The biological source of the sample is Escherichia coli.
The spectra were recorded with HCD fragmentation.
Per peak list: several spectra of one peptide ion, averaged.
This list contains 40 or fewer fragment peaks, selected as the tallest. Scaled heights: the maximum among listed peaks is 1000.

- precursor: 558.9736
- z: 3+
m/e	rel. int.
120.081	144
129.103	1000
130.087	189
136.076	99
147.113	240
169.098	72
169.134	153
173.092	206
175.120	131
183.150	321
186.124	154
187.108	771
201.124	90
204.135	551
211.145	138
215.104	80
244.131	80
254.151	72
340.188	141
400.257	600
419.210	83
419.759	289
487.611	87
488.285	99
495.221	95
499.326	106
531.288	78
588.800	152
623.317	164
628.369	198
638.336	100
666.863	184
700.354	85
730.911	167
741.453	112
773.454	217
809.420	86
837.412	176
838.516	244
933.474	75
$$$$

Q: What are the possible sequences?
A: DVKDLEHPIEVPVGK (0.99)

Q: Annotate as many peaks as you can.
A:
  147.113 y1
  204.135 y2
  400.257 y4
  499.326 y5
  628.369 y6
  741.453 y7
  419.759 y8^2
  488.285 y9^2
  666.863 y12^2
  730.911 y13^2
  487.611 y13^3
  215.104 b2
  700.354 b6
  837.412 b7
  419.210 b7^2
  588.800 b10^2
  638.336 b11^2
  129.103 y1-H2O
  130.087 y1-NH3
  186.124 y2-H2O
  187.108 a2
  809.420 a7
  183.150 int PI-CO
  211.145 int PI
  244.131 int KD
  254.151 int PVG
  340.188 int PIE
  495.221 int DLEH